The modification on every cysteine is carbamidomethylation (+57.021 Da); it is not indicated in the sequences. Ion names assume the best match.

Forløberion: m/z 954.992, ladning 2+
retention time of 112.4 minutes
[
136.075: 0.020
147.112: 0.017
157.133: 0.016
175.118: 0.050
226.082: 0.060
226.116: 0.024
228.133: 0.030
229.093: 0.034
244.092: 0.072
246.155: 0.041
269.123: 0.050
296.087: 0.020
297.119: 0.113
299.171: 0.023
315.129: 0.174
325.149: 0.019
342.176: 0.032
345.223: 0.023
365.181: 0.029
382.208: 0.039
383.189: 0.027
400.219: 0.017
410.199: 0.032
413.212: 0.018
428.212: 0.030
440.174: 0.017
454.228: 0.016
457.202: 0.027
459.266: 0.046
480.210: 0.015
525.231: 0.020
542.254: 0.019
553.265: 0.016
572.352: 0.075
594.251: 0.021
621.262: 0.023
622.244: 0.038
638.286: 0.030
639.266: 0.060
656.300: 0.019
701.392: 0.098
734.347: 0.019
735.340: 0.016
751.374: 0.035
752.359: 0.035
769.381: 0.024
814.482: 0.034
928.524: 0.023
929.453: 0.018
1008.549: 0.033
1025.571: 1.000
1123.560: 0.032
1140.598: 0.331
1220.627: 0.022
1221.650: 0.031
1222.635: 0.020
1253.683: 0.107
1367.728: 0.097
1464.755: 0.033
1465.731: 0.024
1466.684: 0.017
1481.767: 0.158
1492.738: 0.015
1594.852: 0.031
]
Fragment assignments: [(175.118, "y1"), (226.082, "b2-H2O"), (228.133, "int. LN"), (229.093, "int. NN"), (244.092, "b2"), (246.155, "y2"), (297.119, "b3-H2O"), (299.171, "int. NAL"), (315.129, "b3"), (342.176, "int. LNN"), (345.223, "y3"), (400.219, "a4"), (410.199, "b4-H2O"), (413.212, "int. NALN"), (428.212, "b4"), (454.228, "int. PNIE"), (457.202, "int. NNLD"), (459.266, "y4"), (525.231, "b5-NH3"), (542.254, "b5"), (572.352, "y5"), (638.286, "b6-H2O"), (639.266, "b6-NH3"), (656.300, "b6"), (701.392, "y6"), (751.374, "b7-H2O"), (752.359, "b7-NH3"), (769.381, "b7"), (814.482, "y7"), (928.524, "y8"), (1008.549, "y9-NH3"), (1025.571, "y9"), (1140.598, "y10"), (1253.683, "y11"), (1367.728, "y12"), (1481.767, "y13"), (1594.852, "y14")]
Candidate: ENALNNLDPNIELNVAR [confident]
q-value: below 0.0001; Protein match: Dystrobrevin alpha (Dtna, Q9D2N4); Residues: 64-80; Taxon: Mus musculus

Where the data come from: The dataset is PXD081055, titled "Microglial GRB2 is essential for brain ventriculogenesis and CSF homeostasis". The sample comes from Mus musculus. Sample details: material: whole brain; genotype: wild type (Grb2 fl/fl control). Proteins were digested with trypsin. The mass spectrometer used was Q Exactive Plus, with HCD as the fragmentation method.